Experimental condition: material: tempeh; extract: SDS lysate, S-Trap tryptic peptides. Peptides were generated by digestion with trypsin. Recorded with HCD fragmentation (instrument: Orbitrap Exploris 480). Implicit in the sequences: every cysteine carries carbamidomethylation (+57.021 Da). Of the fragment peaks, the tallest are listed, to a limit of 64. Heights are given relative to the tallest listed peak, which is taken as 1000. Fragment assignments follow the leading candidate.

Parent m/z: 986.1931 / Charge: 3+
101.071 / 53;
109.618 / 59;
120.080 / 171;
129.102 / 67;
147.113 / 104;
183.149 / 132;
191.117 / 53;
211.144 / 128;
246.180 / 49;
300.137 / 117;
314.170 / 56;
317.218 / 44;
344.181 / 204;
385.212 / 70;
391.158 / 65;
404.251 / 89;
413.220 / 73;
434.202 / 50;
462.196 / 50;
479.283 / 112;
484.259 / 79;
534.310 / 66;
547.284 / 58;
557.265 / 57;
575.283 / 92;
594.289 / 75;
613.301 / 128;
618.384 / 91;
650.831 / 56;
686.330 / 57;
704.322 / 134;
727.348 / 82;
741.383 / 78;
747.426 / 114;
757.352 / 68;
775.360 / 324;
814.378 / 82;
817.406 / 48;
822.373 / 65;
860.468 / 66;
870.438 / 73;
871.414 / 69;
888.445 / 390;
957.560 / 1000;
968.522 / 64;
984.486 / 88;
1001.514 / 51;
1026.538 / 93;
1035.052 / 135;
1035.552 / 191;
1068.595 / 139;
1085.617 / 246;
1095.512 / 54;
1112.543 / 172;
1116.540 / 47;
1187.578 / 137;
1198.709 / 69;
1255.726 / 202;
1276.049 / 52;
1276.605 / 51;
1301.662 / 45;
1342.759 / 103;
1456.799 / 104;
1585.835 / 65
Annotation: 147.11 is y1 +K, 246.18 is y2 +V, 317.22 is y3 +A, 404.25 is y4 +S, 618.38 is y6 +TL, 747.43 is y7 +E, 957.56 is y9 +PI, 479.28 is y9²⁺, 1085.62 is y10 +Q, 1198.71 is y11 +L, 1255.73 is y12 +G, 1342.76 is y13 +S, 1456.80 is y14 +N, 1585.84 is y15 +E, 1035.05 is y20²⁺, 391.16 is b4, 462.20 is b5 +A, 575.28 is b6 +L, 704.32 is b7 +E, 775.36 is b8 +A, 888.45 is b9 +I, 1116.54 is b11 +PM, 1187.58 is b12 +A, 129.10 is y1-H2O, 1068.60 is y10-NH3, 534.31 is y10-H2O²⁺, 1026.54 is y20-NH3²⁺, 557.27 is b6-H2O, 757.35 is b8-H2O, 870.44 is b9-H2O, 191.12 is a2, 434.20 is a5, 547.28 is a6, 183.15 is internal IP-CO, 211.14 is internal IP, 300.14 is internal PMA, 314.17 is internal ALE, 344.18 is internal IET, 413.22 is internal AIPM, 484.26 is internal PMALA, 613.30 is internal PMALAE, 101.07 is immonium Q, 120.08 is immonium F, 1035.55 is y20²⁺+i
Best match: AFGDALEAIPMALAENSGLQPIETLSAVK (probable)
Intensity explained: 81% | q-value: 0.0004 | Observed mass: 2955.557 Da